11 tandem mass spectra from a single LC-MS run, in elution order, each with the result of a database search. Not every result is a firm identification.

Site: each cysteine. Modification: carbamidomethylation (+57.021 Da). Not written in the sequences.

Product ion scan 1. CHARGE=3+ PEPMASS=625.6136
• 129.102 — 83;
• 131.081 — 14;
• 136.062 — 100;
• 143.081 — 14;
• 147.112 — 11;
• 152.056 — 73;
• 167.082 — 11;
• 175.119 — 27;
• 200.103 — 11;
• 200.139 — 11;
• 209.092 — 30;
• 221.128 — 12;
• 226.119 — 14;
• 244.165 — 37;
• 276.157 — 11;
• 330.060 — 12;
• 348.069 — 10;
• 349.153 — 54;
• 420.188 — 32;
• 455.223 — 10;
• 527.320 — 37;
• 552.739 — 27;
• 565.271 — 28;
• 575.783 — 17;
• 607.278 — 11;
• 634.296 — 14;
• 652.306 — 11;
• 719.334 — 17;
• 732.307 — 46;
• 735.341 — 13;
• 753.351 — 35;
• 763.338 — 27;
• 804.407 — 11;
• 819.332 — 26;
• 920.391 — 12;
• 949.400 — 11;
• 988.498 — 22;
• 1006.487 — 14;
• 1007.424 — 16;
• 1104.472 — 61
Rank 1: QPASAQSTPSTSPHSS[+79.9663]PK (confidence 0.80) / QPASAQSTPSTSPHS[+79.9663]SPK (confidence 0.20)
These differ only in where the modification sits.
Ion assignments, assuming the first:
• 129.102 — 83 y1-H2O;
• 131.081 — 14 none;
• 136.062 — 100 none;
• 143.081 — 14 none;
• 147.112 — 11 y1;
• 152.056 — 73 none;
• 167.082 — 11 none;
• 175.119 — 27 none;
• 200.103 — 11 none;
• 200.139 — 11 none;
• 209.092 — 30 b2-NH3;
• 221.128 — 12 none;
• 226.119 — 14 b2;
• 244.165 — 37 y2;
• 276.157 — 11 none;
• 330.060 — 12 none;
• 348.069 — 10 none;
• 349.153 — 54 none;
• 420.188 — 32 none;
• 455.223 — 10 b5;
• 527.320 — 37 none;
• 552.739 — 27 y10^2+;
• 565.271 — 28 b6-H2O;
• 575.783 — 17 none;
• 607.278 — 11 none;
• 634.296 — 14 none;
• 652.306 — 11 b7-H2O;
• 719.334 — 17 none;
• 732.307 — 46 y6;
• 735.341 — 13 none;
• 753.351 — 35 b8-H2O;
• 763.338 — 27 none;
• 804.407 — 11 none;
• 819.332 — 26 y7;
• 920.391 — 12 y8;
• 949.400 — 11 none;
• 988.498 — 22 none;
• 1006.487 — 14 y10-H3PO4;
• 1007.424 — 16 y9;
• 1104.472 — 61 y10

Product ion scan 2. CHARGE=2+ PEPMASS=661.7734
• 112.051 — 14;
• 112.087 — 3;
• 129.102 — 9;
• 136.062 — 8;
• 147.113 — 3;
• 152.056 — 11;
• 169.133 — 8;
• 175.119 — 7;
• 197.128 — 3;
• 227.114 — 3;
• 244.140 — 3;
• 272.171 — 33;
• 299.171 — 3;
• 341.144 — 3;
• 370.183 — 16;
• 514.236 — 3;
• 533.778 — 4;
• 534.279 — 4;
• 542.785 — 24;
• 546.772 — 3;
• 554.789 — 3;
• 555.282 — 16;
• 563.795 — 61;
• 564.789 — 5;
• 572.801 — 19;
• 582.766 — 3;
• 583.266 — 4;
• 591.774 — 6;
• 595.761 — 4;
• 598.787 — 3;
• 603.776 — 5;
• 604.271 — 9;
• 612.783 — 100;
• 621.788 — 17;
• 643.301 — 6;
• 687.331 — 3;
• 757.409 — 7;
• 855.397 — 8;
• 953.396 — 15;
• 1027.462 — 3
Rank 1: SRGS[+79.9663]PRYS[+79.9663]PR (confidence 0.90)
Chemical formula: C48H81N19O21P2
Ion assignments:
• 112.051 — 14 none;
• 112.087 — 3 imm R-NH3;
• 129.102 — 9 none;
• 136.062 — 8 none;
• 147.113 — 3 none;
• 152.056 — 11 none;
• 169.133 — 8 none;
• 175.119 — 7 y1;
• 197.128 — 3 none;
• 227.114 — 3 b2-NH3;
• 244.140 — 3 b2;
• 272.171 — 33 y2;
• 299.171 — 3 none;
• 341.144 — 3 none;
• 370.183 — 16 b4-H3PO4;
• 514.236 — 3 none;
• 533.778 — 4 none;
• 534.279 — 4 none;
• 542.785 — 24 none;
• 546.772 — 3 none;
• 554.789 — 3 none;
• 555.282 — 16 none;
• 563.795 — 61 none;
• 564.789 — 5 none;
• 572.801 — 19 none;
• 582.766 — 3 none;
• 583.266 — 4 none;
• 591.774 — 6 none;
• 595.761 — 4 none;
• 598.787 — 3 none;
• 603.776 — 5 none;
• 604.271 — 9 none;
• 612.783 — 100 precursor-H3PO4^2+;
• 621.788 — 17 none;
• 643.301 — 6 none;
• 687.331 — 3 none;
• 757.409 — 7 y6-H3PO4;
• 855.397 — 8 y6;
• 953.396 — 15 b8-H3PO4;
• 1027.462 — 3 none

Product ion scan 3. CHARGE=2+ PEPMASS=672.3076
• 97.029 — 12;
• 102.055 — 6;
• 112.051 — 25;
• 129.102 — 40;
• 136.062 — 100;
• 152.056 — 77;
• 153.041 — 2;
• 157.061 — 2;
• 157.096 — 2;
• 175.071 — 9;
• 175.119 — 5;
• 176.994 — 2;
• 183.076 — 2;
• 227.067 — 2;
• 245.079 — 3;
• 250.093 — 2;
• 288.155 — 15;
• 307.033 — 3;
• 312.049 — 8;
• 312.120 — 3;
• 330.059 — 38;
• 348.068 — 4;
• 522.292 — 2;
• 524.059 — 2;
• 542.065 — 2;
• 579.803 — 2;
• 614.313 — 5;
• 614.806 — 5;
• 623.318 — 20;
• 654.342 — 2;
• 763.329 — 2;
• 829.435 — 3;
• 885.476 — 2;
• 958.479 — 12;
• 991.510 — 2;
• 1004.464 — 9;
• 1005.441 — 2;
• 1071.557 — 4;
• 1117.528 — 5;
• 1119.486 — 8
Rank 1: KLNKTDEEIS[+79.9663]S (confidence 0.80) / KLNKTDEEISS[+79.9663] (confidence 0.15)
These differ only in where the modification sits.
Ion assignments, assuming the first:
• 97.029 — 12 none;
• 102.055 — 6 imm E;
• 112.051 — 25 none;
• 129.102 — 40 none;
• 136.062 — 100 none;
• 152.056 — 77 none;
• 153.041 — 2 none;
• 157.061 — 2 none;
• 157.096 — 2 none;
• 175.071 — 9 y2-H3PO4;
• 175.119 — 5 none;
• 176.994 — 2 none;
• 183.076 — 2 none;
• 227.067 — 2 none;
• 245.079 — 3 none;
• 250.093 — 2 none;
• 288.155 — 15 y3-H3PO4;
• 307.033 — 3 none;
• 312.049 — 8 none;
• 312.120 — 3 none;
• 330.059 — 38 none;
• 348.068 — 4 none;
• 522.292 — 2 none;
• 524.059 — 2 none;
• 542.065 — 2 none;
• 579.803 — 2 none;
• 614.313 — 5 none;
• 614.806 — 5 none;
• 623.318 — 20 precursor-H3PO4^2+;
• 654.342 — 2 none;
• 763.329 — 2 none;
• 829.435 — 3 b7;
• 885.476 — 2 none;
• 958.479 — 12 b8;
• 991.510 — 2 none;
• 1004.464 — 9 y9-H3PO4;
• 1005.441 — 2 none;
• 1071.557 — 4 b9;
• 1117.528 — 5 y10-H3PO4;
• 1119.486 — 8 none

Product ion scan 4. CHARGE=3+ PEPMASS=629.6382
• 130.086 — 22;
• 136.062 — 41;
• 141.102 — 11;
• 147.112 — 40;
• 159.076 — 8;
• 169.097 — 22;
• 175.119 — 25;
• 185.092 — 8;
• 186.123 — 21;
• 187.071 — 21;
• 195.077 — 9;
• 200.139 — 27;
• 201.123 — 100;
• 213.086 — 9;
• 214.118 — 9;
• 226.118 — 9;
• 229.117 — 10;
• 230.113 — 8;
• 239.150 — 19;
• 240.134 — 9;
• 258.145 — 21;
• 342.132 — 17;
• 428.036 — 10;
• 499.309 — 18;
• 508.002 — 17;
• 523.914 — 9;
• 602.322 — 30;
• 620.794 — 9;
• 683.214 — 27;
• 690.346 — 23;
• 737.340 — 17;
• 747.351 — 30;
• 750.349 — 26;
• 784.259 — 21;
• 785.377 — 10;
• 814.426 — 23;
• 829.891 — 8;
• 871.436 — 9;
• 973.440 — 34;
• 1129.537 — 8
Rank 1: DIEAQTQKPEPSESAEK (confidence 0.90)
Chemical formula: C78H127N21O33
Ion assignments:
• 130.086 — 22 y1-NH3;
• 136.062 — 41 none;
• 141.102 — 11 none;
• 147.112 — 40 y1;
• 159.076 — 8 none;
• 169.097 — 22 none;
• 175.119 — 25 none;
• 185.092 — 8 none;
• 186.123 — 21 none;
• 187.071 — 21 none;
• 195.077 — 9 none;
• 200.139 — 27 none;
• 201.123 — 100 a2;
• 213.086 — 9 none;
• 214.118 — 9 none;
• 226.118 — 9 none;
• 229.117 — 10 b2;
• 230.113 — 8 none;
• 239.150 — 19 none;
• 240.134 — 9 none;
• 258.145 — 21 y2-H2O;
• 342.132 — 17 none;
• 428.036 — 10 none;
• 499.309 — 18 none;
• 508.002 — 17 none;
• 523.914 — 9 none;
• 602.322 — 30 none;
• 620.794 — 9 none;
• 683.214 — 27 none;
• 690.346 — 23 none;
• 737.340 — 17 none;
• 747.351 — 30 y7;
• 750.349 — 26 none;
• 784.259 — 21 none;
• 785.377 — 10 none;
• 814.426 — 23 none;
• 829.891 — 8 y15^2+;
• 871.436 — 9 none;
• 973.440 — 34 y9;
• 1129.537 — 8 none

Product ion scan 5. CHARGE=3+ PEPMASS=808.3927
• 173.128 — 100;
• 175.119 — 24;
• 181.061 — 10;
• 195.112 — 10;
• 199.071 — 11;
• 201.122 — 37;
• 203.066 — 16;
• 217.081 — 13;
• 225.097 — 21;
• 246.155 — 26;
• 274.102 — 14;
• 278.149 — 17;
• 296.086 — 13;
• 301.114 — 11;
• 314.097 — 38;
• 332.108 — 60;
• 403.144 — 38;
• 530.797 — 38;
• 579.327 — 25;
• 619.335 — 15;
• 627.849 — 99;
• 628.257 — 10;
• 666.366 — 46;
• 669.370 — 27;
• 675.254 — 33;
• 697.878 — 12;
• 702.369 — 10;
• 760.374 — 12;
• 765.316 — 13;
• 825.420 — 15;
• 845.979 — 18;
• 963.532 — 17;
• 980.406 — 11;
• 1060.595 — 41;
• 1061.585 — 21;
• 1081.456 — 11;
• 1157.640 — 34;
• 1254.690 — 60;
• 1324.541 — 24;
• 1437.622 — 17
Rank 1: [+42.0106]-SSDASQGVITT[+79.9663]PPPPSIPHKER (confidence 0.98)
Chemical formula: C101H164N29O38P
Ion assignments:
• 173.128 — 100 int SI-CO;
• 175.119 — 24 y1;
• 181.061 — 10 none;
• 195.112 — 10 int PP;
• 199.071 — 11 b2-H2O;
• 201.122 — 37 int SI;
• 203.066 — 16 int SD;
• 217.081 — 13 b2;
• 225.097 — 21 none;
• 246.155 — 26 none;
• 274.102 — 14 int SDA;
• 278.149 — 17 none;
• 296.086 — 13 none;
• 301.114 — 11 none;
• 314.097 — 38 b3-H2O;
• 332.108 — 60 b3;
• 403.144 — 38 b4;
• 530.797 — 38 y9^2+;
• 579.327 — 25 y10^2+;
• 619.335 — 15 y11-NH3^2+;
• 627.849 — 99 y11^2+;
• 628.257 — 10 none;
• 666.366 — 46 y5;
• 669.370 — 27 y12-H3PO4^2+;
• 675.254 — 33 b7;
• 697.878 — 12 none;
• 702.369 — 10 none;
• 760.374 — 12 none;
• 765.316 — 13 none;
• 825.420 — 15 y14^2+;
• 845.979 — 18 none;
• 963.532 — 17 y8;
• 980.406 — 11 none;
• 1060.595 — 41 y9;
• 1061.585 — 21 none;
• 1081.456 — 11 none;
• 1157.640 — 34 y10;
• 1254.690 — 60 y11;
• 1324.541 — 24 none;
• 1437.622 — 17 none

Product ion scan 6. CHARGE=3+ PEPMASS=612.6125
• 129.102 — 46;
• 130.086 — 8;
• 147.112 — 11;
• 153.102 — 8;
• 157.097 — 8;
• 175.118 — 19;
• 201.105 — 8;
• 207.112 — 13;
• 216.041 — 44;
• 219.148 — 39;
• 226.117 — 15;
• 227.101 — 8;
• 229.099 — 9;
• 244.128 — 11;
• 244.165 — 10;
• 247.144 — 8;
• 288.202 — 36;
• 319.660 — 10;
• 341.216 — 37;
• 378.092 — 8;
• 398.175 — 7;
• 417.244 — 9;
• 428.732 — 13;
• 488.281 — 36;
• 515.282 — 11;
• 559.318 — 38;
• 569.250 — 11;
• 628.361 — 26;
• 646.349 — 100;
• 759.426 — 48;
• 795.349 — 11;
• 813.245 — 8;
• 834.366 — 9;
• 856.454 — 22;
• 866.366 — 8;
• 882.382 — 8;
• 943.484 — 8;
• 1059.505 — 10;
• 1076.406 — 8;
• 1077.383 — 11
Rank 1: S[+79.9663]PSDLSPESPMLSSPPK (confidence 0.65) / SPSDLS[+79.9663]PESPMLSSPPK (confidence 0.30)
These differ only in where the modification sits.
Ion assignments, assuming the first:
• 129.102 — 46 y1-H2O;
• 130.086 — 8 y1-NH3;
• 147.112 — 11 y1;
• 153.102 — 8 none;
• 157.097 — 8 none;
• 175.118 — 19 none;
• 201.105 — 8 none;
• 207.112 — 13 none;
• 216.041 — 44 none;
• 219.148 — 39 none;
• 226.117 — 15 none;
• 227.101 — 8 none;
• 229.099 — 9 none;
• 244.128 — 11 none;
• 244.165 — 10 y2;
• 247.144 — 8 none;
• 288.202 — 36 none;
• 319.660 — 10 none;
• 341.216 — 37 y3;
• 378.092 — 8 none;
• 398.175 — 7 none;
• 417.244 — 9 none;
• 428.732 — 13 y8^2+;
• 488.281 — 36 none;
• 515.282 — 11 y5;
• 559.318 — 38 none;
• 569.250 — 11 b6-H3PO4;
• 628.361 — 26 y6;
• 646.349 — 100 none;
• 759.426 — 48 none;
• 795.349 — 11 b8-H3PO4;
• 813.245 — 8 none;
• 834.366 — 9 none;
• 856.454 — 22 y8;
• 866.366 — 8 none;
• 882.382 — 8 b9-H3PO4;
• 943.484 — 8 y9;
• 1059.505 — 10 none;
• 1076.406 — 8 none;
• 1077.383 — 11 none

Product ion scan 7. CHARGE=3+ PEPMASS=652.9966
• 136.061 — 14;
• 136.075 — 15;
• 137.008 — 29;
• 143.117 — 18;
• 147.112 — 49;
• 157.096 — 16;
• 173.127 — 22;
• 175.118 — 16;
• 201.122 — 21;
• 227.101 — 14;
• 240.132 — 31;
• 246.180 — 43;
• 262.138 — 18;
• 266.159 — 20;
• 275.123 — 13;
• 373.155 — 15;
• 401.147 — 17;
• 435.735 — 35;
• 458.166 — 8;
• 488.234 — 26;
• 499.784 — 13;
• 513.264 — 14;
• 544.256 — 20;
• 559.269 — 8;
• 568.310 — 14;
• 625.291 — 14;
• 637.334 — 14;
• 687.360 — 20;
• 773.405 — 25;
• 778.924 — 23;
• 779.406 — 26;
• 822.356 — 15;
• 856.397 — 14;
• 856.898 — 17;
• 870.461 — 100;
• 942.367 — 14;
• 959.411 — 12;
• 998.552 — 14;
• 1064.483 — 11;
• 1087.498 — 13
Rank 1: KEEWLLAKMAVAMS[+79.9663]AAK (confidence 0.30)
Ion assignments:
• 136.061 — 14 none;
• 136.075 — 15 none;
• 137.008 — 29 none;
• 143.117 — 18 none;
• 147.112 — 49 y1;
• 157.096 — 16 none;
• 173.127 — 22 none;
• 175.118 — 16 none;
• 201.122 — 21 y2-NH3;
• 227.101 — 14 none;
• 240.132 — 31 b2-H2O;
• 246.180 — 43 none;
• 262.138 — 18 none;
• 266.159 — 20 none;
• 275.123 — 13 none;
• 373.155 — 15 none;
• 401.147 — 17 none;
• 435.735 — 35 b7^2+;
• 458.166 — 8 none;
• 488.234 — 26 none;
• 499.784 — 13 b8^2+;
• 513.264 — 14 none;
• 544.256 — 20 y10^2+;
• 559.269 — 8 none;
• 568.310 — 14 none;
• 625.291 — 14 none;
• 637.334 — 14 none;
• 687.360 — 20 none;
• 773.405 — 25 none;
• 778.924 — 23 none;
• 779.406 — 26 none;
• 822.356 — 15 none;
• 856.397 — 14 none;
• 856.898 — 17 none;
• 870.461 — 100 b7;
• 942.367 — 14 y9-NH3;
• 959.411 — 12 y9;
• 998.552 — 14 b8;
• 1064.483 — 11 none;
• 1087.498 — 13 y10

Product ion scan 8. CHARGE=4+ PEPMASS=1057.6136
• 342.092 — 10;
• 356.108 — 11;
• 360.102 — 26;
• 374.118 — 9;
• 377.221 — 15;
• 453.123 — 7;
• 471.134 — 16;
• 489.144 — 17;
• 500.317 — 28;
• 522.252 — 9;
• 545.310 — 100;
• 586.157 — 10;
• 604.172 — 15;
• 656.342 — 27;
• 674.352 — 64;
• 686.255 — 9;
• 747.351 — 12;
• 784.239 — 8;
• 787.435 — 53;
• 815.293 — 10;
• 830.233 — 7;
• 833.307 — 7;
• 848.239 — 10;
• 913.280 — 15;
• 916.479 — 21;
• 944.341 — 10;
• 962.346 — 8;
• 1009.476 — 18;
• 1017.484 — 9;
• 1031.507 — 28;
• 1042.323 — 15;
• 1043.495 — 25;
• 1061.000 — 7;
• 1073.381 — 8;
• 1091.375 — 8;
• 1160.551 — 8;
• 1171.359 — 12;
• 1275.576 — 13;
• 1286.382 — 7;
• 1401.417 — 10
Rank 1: KEDS[+79.9663]DEEEEDDSEEDDEDDEDEDEDEDEIEPAVMK (confidence 0.90)
Chemical formula: C160H236N37O93PS
Ion assignments:
• 342.092 — 10 int EDD-H2O;
• 356.108 — 11 int DEE-H2O;
• 360.102 — 26 int EDD;
• 374.118 — 9 int DEE;
• 377.221 — 15 y3;
• 453.123 — 7 none;
• 471.134 — 16 none;
• 489.144 — 17 int EEDD;
• 500.317 — 28 none;
• 522.252 — 9 none;
• 545.310 — 100 y5;
• 586.157 — 10 none;
• 604.172 — 15 none;
• 656.342 — 27 y6-H2O;
• 674.352 — 64 y6;
• 686.255 — 9 b6-H3PO4;
• 747.351 — 12 none;
• 784.239 — 8 b6;
• 787.435 — 53 y7;
• 815.293 — 10 none;
• 830.233 — 7 none;
• 833.307 — 7 none;
• 848.239 — 10 none;
• 913.280 — 15 b7;
• 916.479 — 21 y8;
• 944.341 — 10 b8-H3PO4;
• 962.346 — 8 none;
• 1009.476 — 18 none;
• 1017.484 — 9 none;
• 1031.507 — 28 y9;
• 1042.323 — 15 b8;
• 1043.495 — 25 none;
• 1061.000 — 7 none;
• 1073.381 — 8 b9-H3PO4;
• 1091.375 — 8 none;
• 1160.551 — 8 y10;
• 1171.359 — 12 b9;
• 1275.576 — 13 y11;
• 1286.382 — 7 b10;
• 1401.417 — 10 b11

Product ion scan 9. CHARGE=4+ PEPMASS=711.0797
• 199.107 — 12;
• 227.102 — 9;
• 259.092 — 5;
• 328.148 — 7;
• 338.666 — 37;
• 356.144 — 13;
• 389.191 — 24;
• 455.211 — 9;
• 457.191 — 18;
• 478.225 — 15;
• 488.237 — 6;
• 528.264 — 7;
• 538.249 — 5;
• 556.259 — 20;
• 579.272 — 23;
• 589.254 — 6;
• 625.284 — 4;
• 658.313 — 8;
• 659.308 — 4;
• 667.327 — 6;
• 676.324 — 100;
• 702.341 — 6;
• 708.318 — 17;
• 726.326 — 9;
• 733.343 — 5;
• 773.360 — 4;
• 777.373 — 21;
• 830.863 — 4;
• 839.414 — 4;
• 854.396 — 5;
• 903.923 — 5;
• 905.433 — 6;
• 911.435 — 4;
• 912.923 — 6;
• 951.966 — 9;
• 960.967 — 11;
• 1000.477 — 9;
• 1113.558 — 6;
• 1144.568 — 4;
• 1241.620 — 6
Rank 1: TPEEVST[+79.9663]PPEEDRLYLQTPTSSER (confidence 0.80) / TPEEVS[+79.9663]TPPEEDRLYLQTPTSSER (confidence 0.20)
These differ only in where the modification sits.
Ion assignments, assuming the first:
• 199.107 — 12 b2;
• 227.102 — 9 int PE;
• 259.092 — 5 int EE;
• 328.148 — 7 b3;
• 338.666 — 37 y6^2+;
• 356.144 — 13 int PEE;
• 389.191 — 24 y7^2+;
• 455.211 — 9 int PEEV;
• 457.191 — 18 b4;
• 478.225 — 15 y4;
• 488.237 — 6 none;
• 528.264 — 7 a5;
• 538.249 — 5 b5-H2O;
• 556.259 — 20 b5;
• 579.272 — 23 y5;
• 589.254 — 6 none;
• 625.284 — 4 b6-H2O;
• 658.313 — 8 y6-H2O;
• 659.308 — 4 none;
• 667.327 — 6 none;
• 676.324 — 100 y6;
• 702.341 — 6 none;
• 708.318 — 17 none;
• 726.326 — 9 b7-H3PO4;
• 733.343 — 5 none;
• 773.360 — 4 none;
• 777.373 — 21 y7;
• 830.863 — 4 b14^2+;
• 839.414 — 4 y14-NH3^2+;
• 854.396 — 5 none;
• 903.923 — 5 y15-NH3^2+;
• 905.433 — 6 y8;
• 911.435 — 4 none;
• 912.923 — 6 none;
• 951.966 — 9 y16-H2O^2+;
• 960.967 — 11 y16^2+;
• 1000.477 — 9 none;
• 1113.558 — 6 none;
• 1144.568 — 4 none;
• 1241.620 — 6 none

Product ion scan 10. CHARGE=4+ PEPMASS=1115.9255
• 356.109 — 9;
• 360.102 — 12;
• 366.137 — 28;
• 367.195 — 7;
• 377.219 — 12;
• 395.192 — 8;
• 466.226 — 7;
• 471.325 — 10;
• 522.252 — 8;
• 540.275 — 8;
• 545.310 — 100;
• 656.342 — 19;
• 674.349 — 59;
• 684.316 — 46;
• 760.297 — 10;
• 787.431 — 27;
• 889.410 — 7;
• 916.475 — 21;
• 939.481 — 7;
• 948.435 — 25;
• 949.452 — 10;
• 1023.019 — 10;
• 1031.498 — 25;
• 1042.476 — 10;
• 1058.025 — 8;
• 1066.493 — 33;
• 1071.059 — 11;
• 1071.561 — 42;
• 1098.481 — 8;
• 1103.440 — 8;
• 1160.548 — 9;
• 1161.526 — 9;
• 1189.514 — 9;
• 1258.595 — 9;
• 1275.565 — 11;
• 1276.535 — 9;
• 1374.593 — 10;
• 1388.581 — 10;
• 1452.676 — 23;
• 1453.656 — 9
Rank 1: NAKKEDSDEEEEDDSEEDDEDDEDEDEDEDEIEPAVMK (confidence 0.60)
Ion assignments:
• 356.109 — 9 none;
• 360.102 — 12 int EDD;
• 366.137 — 28 none;
• 367.195 — 7 none;
• 377.219 — 12 y3;
• 395.192 — 8 none;
• 466.226 — 7 none;
• 471.325 — 10 none;
• 522.252 — 8 none;
• 540.275 — 8 none;
• 545.310 — 100 y5;
• 656.342 — 19 y6-H2O;
• 674.349 — 59 y6;
• 684.316 — 46 none;
• 760.297 — 10 b13^2+;
• 787.431 — 27 y7;
• 889.410 — 7 none;
• 916.475 — 21 y8;
• 939.481 — 7 none;
• 948.435 — 25 none;
• 949.452 — 10 none;
• 1023.019 — 10 none;
• 1031.498 — 25 y9;
• 1042.476 — 10 none;
• 1058.025 — 8 none;
• 1066.493 — 33 none;
• 1071.059 — 11 none;
• 1071.561 — 42 none;
• 1098.481 — 8 none;
• 1103.440 — 8 none;
• 1160.548 — 9 y10;
• 1161.526 — 9 none;
• 1189.514 — 9 none;
• 1258.595 — 9 none;
• 1275.565 — 11 y11;
• 1276.535 — 9 none;
• 1374.593 — 10 none;
• 1388.581 — 10 none;
• 1452.676 — 23 none;
• 1453.656 — 9 none

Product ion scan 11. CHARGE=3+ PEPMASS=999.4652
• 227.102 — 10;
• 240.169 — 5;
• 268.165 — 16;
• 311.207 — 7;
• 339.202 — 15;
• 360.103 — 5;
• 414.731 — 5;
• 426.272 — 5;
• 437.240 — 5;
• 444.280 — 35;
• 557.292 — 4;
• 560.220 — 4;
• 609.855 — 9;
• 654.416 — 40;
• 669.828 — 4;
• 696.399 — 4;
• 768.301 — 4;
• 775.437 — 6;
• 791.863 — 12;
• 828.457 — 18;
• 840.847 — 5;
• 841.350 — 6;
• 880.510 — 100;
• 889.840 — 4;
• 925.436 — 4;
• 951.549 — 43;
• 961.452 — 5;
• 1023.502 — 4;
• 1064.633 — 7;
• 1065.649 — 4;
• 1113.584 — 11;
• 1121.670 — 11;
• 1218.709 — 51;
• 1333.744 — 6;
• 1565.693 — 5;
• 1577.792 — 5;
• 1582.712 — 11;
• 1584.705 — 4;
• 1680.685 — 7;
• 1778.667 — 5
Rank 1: AELKKGS[+79.9663]S[+79.9663]EESLDEDPGLAPEPLPTVK (confidence 0.30) / AELKKGSS[+79.9663]EES[+79.9663]LDEDPGLAPEPLPTVK (confidence 0.30) / AELKKGS[+79.9663]SEES[+79.9663]LDEDPGLAPEPLPTVK (confidence 0.30)
These differ only in where the modification sits.
Ion assignments, assuming the first:
• 227.102 — 10 int PE;
• 240.169 — 5 none;
• 268.165 — 16 int PGL;
• 311.207 — 7 none;
• 339.202 — 15 int PGLA;
• 360.103 — 5 int DED;
• 414.731 — 5 none;
• 426.272 — 5 y4-H2O;
• 437.240 — 5 int PEPL;
• 444.280 — 35 y4;
• 557.292 — 4 none;
• 560.220 — 4 none;
• 609.855 — 9 y12^2+;
• 654.416 — 40 y6;
• 669.828 — 4 none;
• 696.399 — 4 b7-H3PO4;
• 768.301 — 4 none;
• 775.437 — 6 none;
• 791.863 — 12 none;
• 828.457 — 18 none;
• 840.847 — 5 b15-H3PO4^2+;
• 841.350 — 6 b15-H3PO4^2+ isotope;
• 880.510 — 100 y8;
• 889.840 — 4 b15^2+;
• 925.436 — 4 none;
• 951.549 — 43 y9;
• 961.452 — 5 none;
• 1023.502 — 4 none;
• 1064.633 — 7 y10;
• 1065.649 — 4 none;
• 1113.584 — 11 none;
• 1121.670 — 11 none;
• 1218.709 — 51 y12;
• 1333.744 — 6 y13;
• 1565.693 — 5 none;
• 1577.792 — 5 y15;
• 1582.712 — 11 none;
• 1584.705 — 4 none;
• 1680.685 — 7 b15-H3PO4;
• 1778.667 — 5 b15

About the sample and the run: Organisms in this study: Macaca mulatta and Rattus norvegicus. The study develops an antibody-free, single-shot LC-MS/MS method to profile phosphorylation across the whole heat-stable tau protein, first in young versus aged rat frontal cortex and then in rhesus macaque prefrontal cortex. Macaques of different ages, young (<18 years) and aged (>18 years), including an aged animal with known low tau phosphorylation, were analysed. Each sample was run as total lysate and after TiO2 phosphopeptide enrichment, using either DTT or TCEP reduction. Recorded for this sample: material: dorsolateral prefrontal cortex; time: 19.5 years of age; age group: aged, low tau phosphorylation; extract: heat-stable fraction, TiO2 phosphopeptide enrichment. Proteolysis: trypsin. Acquisition was done on Q Exactive.